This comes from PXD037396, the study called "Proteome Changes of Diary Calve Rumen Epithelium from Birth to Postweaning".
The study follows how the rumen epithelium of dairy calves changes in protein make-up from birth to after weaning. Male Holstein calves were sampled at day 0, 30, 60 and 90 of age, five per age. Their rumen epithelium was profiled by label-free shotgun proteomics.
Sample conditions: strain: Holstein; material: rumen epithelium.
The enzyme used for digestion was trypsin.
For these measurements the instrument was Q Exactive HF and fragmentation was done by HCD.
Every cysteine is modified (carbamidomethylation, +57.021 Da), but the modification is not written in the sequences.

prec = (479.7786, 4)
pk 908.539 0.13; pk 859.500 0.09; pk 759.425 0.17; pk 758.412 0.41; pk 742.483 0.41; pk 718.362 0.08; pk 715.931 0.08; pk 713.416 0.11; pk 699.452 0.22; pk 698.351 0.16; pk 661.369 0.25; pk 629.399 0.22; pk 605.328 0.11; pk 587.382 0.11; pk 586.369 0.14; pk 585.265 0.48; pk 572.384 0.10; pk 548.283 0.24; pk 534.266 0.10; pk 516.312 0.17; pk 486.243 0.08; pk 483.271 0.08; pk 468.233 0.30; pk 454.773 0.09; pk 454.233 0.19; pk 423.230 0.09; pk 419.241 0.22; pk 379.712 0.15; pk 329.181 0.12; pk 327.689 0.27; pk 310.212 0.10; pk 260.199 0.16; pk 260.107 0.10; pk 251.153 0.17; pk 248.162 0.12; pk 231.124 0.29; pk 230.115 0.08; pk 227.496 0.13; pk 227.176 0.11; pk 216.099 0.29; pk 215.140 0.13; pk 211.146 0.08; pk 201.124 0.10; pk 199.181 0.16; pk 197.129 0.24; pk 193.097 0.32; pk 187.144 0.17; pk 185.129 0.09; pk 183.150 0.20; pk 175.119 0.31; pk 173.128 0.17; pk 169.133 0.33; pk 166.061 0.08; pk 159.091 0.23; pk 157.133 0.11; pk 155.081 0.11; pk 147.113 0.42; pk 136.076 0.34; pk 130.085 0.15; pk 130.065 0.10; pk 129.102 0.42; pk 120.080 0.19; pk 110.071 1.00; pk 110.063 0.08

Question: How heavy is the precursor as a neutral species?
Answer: Computed: 1915.085 Da. Method: (m/z − 1.00728) × 4.

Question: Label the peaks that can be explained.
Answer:
110.07,H immonium
129.10,y1-H2O
130.09,y1-NH3
136.08,Y immonium
147.11,y1
159.09,W immonium
193.10,a2
248.16,y2
310.21,int. PVL
379.71,y7++
419.24,b11+++
454.77,b8++
468.23,b4-H2O
486.24,b4
548.28,y5
661.37,y6
713.42,b13++
715.93,y13++
758.41,y7
908.54,b8

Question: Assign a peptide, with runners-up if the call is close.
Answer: {"GYKHPVLLLHPLGGWTK": 0.99}

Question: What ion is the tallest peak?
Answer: The ion H immonium gives the peak at m/z 110.071; it corresponds to the immonium ion of histidine.